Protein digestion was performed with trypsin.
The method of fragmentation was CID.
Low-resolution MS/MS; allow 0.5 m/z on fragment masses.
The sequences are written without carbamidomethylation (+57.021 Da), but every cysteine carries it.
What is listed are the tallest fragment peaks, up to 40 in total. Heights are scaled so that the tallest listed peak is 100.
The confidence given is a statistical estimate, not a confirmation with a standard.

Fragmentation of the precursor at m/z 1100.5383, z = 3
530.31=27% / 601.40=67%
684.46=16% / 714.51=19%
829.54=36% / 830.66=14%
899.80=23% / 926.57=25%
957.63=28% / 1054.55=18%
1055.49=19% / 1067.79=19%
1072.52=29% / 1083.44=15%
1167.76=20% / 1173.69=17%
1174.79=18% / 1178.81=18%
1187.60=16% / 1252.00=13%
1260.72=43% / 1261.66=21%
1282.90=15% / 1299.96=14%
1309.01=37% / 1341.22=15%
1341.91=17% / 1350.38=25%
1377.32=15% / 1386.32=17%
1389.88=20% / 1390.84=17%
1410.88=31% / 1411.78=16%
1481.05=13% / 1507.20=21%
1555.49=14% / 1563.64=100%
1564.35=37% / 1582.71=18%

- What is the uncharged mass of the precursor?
  From (m/z − 1.00728) × 3 we get 3298.593 Da.

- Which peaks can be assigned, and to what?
  530.31 y4; 601.40 y5; 714.51 y6; 829.54 y7; 957.63 y8; 1072.52 y9; 1173.69 y10; 1260.72 y11; 1389.88 y12; 1187.60 y21 2+; 1252.00 y22 2+; 1309.01 y23 2+; 684.46 b6; 926.57 b8; 1054.55 b9; 1167.76 b10; 1410.88 b12; 1582.71 b14; 899.80 b16 2+; 1350.38 b24 2+; 1507.20 b27 2+; 1563.64 b28 2+; 1178.81 y21-H2O 2+; 1341.22 b24-H2O 2+; 830.66 y7 isotope; 1261.66 y11 isotope; 1390.84 y12 isotope; 1411.78 b12 isotope

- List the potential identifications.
  1. DLLQDVNQQLDQTANTLESTDQDIANQIR 99%

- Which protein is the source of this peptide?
  Protein YukE (yukE, C0SP85), residues 68 to 96.

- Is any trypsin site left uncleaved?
  No missed sites.

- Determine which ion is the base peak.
  The ion b28 2+ accounts for m/z 1563.64: the first 28 residues (DLLQDVNQQLDQTANTLESTDQDIANQI), charge 2+.